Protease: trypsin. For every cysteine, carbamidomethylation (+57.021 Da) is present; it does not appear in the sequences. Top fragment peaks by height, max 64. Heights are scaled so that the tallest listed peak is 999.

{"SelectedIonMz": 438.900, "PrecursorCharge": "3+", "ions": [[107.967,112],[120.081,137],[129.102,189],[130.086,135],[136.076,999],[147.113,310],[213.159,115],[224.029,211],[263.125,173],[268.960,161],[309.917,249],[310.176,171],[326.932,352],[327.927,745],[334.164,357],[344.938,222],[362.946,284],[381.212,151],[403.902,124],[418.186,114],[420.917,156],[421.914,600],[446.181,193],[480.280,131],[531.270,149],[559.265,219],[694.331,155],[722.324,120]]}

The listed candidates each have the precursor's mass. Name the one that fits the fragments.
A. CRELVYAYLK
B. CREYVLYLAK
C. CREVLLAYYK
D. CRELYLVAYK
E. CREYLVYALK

Choose D, CRELYLVAYK.

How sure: almost certain, 99%
What each peak is: 129.102 y1-H2O | 130.086 y1-NH3 | 136.076 imm(Y) | 147.113 y1 | 310.176 y2 | 381.212 y3 | 418.186 a3 | 446.181 b3 | 480.280 y4 | 531.270 a4 | 559.265 b4 | 694.331 a5 | 722.324 b5